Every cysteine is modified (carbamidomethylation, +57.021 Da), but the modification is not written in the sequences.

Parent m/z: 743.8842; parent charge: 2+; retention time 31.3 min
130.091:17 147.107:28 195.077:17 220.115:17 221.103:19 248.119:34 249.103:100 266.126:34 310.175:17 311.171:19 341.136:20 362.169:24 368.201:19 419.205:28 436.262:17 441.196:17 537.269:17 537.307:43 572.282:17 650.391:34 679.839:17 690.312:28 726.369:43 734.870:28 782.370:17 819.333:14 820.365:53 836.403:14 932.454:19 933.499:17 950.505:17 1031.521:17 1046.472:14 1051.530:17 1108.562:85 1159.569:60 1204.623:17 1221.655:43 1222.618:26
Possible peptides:
1) QHLGGSQELLNYK (prob. 0.99)
Modified residues: none
Calculated mass: 1485.7576 Da
Precursor error: -2.5 ppm
Intensity explained: 47%
Cleavages seen: 5 of 12
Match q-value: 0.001
Taxon: Pongo pygmaeus
Stretches of unproven order: Q1-H2, G4-E8, L10-N11, Y12-K13
Ion assignments: 310.175 is y2, 537.307 is y4, 650.391 is y5, 1108.562 is y10, 1221.655 is y11, 266.126 is b2, 1204.623 is y11-NH3, 248.119 is b2-H2O, 249.103 is b2-NH3, 419.205 is b4-NH3, 820.365 is b8-NH3, 932.454 is b9-H2O

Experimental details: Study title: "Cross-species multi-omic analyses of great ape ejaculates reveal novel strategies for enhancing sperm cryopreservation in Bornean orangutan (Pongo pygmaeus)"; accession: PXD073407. Organisms in this study: Pan troglodytes and Pongo pygmaeus. Recorded for this sample: material: seminal plasma. Digest: trypsin. MS used: Orbitrap Fusion.